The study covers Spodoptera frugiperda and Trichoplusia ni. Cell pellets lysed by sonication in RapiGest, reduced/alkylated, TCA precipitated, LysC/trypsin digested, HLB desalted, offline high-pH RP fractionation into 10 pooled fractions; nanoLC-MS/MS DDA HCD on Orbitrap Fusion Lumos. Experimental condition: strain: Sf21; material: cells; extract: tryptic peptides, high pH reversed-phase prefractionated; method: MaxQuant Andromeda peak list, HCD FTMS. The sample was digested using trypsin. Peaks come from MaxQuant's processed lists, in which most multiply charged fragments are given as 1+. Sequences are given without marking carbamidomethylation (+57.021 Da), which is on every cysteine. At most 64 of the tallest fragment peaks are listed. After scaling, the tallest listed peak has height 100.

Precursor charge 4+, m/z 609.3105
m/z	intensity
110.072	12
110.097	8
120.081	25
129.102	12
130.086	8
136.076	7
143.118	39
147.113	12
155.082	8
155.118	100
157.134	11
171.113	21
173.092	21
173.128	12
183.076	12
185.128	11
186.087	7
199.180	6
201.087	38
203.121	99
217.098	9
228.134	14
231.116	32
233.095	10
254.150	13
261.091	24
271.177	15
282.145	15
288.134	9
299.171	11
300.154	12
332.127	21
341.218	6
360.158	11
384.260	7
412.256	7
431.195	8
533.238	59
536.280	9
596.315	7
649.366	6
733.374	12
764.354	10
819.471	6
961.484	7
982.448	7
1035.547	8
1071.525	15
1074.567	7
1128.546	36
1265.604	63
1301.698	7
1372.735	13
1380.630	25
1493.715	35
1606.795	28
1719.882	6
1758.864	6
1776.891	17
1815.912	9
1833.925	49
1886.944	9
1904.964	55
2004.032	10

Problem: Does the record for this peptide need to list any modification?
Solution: No modification to report.

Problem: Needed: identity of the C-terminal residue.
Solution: Lysine (K)

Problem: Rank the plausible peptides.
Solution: VMEAVAGGLLLDHGPGLRDPCEK (prob. 0.99)

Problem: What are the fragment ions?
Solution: 110.072 imm. H, 129.102 y1-H2O, 130.086 y1-NH3, 143.118 AV-CO internal, 147.113 y1, 155.082 GP internal, 171.113 AV internal, 173.092 EA-CO internal, 183.076 EA-H2O internal, 186.087 AGG internal, 201.087 EA internal, 203.121 a2, 228.134 VAG internal, 231.116 b2, 233.095 ME-CO internal, 261.091 ME internal, 282.145 EAV-H2O internal, 299.171 AVAG internal, 300.154 EAV internal, 332.127 MEA internal, 341.218 GGLL internal, 360.158 b3, 431.195 b4, 533.238 y4, 1071.525 y9, 1128.546 y10, 1265.604 y11, 1380.630 y12, 1493.715 y13, 1606.795 y14, 1719.882 y15, 1776.891 y16, 1815.912 y17-H2O, 1833.925 y17, 1886.944 y18-H2O, 1904.964 y18, 2004.032 y19